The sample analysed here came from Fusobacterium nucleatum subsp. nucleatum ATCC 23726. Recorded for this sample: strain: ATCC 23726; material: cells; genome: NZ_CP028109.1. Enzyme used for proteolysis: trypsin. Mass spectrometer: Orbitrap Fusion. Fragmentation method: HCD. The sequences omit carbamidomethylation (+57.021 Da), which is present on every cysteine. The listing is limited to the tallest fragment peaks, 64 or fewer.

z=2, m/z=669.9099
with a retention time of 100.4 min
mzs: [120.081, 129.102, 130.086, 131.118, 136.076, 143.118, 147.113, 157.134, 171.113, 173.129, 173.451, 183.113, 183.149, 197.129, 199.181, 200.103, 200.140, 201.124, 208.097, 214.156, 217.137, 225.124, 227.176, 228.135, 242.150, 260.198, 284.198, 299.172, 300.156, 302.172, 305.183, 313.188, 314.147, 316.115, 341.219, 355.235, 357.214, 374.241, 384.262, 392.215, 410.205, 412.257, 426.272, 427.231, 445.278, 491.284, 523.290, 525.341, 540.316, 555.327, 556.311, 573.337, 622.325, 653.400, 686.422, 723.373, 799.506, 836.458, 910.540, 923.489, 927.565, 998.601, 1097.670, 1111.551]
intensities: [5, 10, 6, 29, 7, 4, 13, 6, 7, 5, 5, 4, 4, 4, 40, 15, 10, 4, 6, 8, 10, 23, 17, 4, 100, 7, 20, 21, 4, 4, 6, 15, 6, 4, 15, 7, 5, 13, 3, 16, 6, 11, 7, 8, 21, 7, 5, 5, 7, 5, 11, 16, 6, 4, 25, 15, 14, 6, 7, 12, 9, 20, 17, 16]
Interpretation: LQVAQIIQANLK - almost certain, 99%
Molecular formula: C60H107N17O17 | Theoretical neutral mass: 1337.8031 Da | Bonds covered: 10 of 11 | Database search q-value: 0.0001 | Source protein: ABC transporter, substrate-binding protein, family 5 (HMPREF0397_0075, D5RA40) | Taxon: Fusobacterium nucleatum
Peak assignments: 129.102 y1-H2O, 130.086 y1-NH3, 143.118 int VA-CO, 147.113 y1, 171.113 int VA, 199.181 int II-CO, 200.103 int AQ, 200.140 int QV-CO, 214.156 a2, 225.124 b2-NH3, 227.176 int II, 228.135 int QV, 242.150 b2, 260.198 y2, 299.172 int QVA, 313.188 int AQI, 314.147 int QAN, 341.219 b3, 355.235 int QII, 357.214 y3-NH3, 374.241 y3, 384.262 a4, 412.257 b4, 426.272 int AQII, 427.231 int QVAQ, 445.278 y4, 523.290 b5-NH3, 540.316 b5, 556.311 y5-NH3, 573.337 y5, 653.400 b6, 686.422 y6, 799.506 y7, 910.540 y8-NH3, 927.565 y8, 998.601 y9, 1097.670 y10